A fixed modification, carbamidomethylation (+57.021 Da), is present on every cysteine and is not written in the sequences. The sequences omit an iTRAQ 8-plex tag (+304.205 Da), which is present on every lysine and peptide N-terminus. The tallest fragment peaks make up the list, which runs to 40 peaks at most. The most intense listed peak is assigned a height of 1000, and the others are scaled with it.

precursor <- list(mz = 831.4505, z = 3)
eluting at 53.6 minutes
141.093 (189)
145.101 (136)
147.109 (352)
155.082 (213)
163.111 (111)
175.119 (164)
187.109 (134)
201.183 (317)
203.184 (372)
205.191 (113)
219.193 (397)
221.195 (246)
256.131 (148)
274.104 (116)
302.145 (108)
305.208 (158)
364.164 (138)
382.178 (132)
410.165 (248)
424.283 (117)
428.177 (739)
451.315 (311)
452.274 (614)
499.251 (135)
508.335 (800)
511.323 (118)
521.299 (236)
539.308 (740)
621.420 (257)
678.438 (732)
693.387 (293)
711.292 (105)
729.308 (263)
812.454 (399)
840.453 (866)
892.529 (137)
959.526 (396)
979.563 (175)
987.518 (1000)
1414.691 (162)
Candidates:
- FSPGFFPGTGDVSDVGLGK, probability 0.90
Elemental formula: C101[13C]14H174N26[15N]2O33
Theoretical neutral mass: 2491.3208 Da
Bonds covered: 12 of 18
From protein: Histone deacetylase 8 (LOC108633221, A0A452DLM8)
Position in protein: 105-123
Organism: Capra hircus
Order not shown by the fragments: P3-G4, P7-D11, D14-V15
Assigned peaks:
141.093 (189) n/a
145.101 (136) n/a
147.109 (352) n/a
155.082 (213) PG internal
163.111 (111) n/a
175.119 (164) n/a
187.109 (134) n/a
201.183 (317) n/a
203.184 (372) n/a
205.191 (113) n/a
219.193 (397) n/a
221.195 (246) n/a
256.131 (148) n/a
274.104 (116) n/a
302.145 (108) n/a
305.208 (158) tag ion
364.164 (138) n/a
382.178 (132) n/a
410.165 (248) n/a
424.283 (117) a1
428.177 (739) PGTGD internal
451.315 (311) y1
452.274 (614) b1
499.251 (135) n/a
508.335 (800) y2
511.323 (118) a2
521.299 (236) b2-H2O
539.308 (740) b2
621.420 (257) y3
678.438 (732) y4
693.387 (293) b4
711.292 (105) n/a
729.308 (263) n/a
812.454 (399) a5
840.453 (866) b5
892.529 (137) y6
959.526 (396) a6
979.563 (175) y7
987.518 (1000) b6
1414.691 (162) b11

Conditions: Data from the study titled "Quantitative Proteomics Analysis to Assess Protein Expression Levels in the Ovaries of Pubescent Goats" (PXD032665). In terms of species, the sample is from Capra hircus. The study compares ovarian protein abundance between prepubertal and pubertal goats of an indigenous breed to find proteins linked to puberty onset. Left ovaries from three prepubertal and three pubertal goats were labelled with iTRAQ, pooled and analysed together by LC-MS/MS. Conditions of this sample: strain: Anhui white goat; material: ovary; itraq mix: prepubertal and pubertal ovaries. The digestion used trypsin. Acquisition was done on Q Exactive HF.